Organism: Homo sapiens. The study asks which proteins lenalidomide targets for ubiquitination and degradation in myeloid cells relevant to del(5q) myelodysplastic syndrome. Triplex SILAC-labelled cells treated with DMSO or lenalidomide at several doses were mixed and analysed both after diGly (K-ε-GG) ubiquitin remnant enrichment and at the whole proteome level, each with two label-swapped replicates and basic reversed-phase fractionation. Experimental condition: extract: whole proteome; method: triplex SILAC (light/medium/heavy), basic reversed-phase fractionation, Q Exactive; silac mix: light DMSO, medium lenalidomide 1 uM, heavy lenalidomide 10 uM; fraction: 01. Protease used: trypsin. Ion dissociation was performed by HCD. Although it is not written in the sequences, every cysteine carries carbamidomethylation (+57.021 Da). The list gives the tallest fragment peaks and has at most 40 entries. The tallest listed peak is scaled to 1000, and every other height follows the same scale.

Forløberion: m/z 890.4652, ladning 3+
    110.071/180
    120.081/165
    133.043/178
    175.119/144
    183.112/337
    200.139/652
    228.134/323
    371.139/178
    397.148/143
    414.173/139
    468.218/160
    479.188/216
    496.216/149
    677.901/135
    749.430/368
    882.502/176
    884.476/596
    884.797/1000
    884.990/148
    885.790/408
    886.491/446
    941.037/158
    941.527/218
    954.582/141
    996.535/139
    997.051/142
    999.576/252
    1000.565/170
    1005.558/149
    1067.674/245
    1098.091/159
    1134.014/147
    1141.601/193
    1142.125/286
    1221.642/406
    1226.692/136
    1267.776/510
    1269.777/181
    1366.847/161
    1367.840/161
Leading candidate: QVCSGEQLANLDKNILHSFVQLR (confidence 90%)
Theoretical neutral mass: 2668.3755 Da
Intensity explained: 56%
Taxon: Homo sapiens
Measured neutral mass: 2668.374 Da
Residues whose order the peaks leave open: Q1-V2, G5-Q7, L8-D12, N14-I15, S18-L22
Peaks accounted for:
H immonium: 110.071
F immonium: 120.081
C(cam) immonium: 133.043
y1: 175.119
a2: 200.139
b2: 228.134
b3-NH3: 371.139
y11 2+: 677.901
y6: 749.430
parent-H2O 3+: 884.476
parent-NH3 3+: 884.797
y7: 886.491
y16 2+: 941.037
y8: 999.576
y19 2+: 1098.091
y20 2+: 1141.601
y21 2+: 1221.642
y10: 1226.692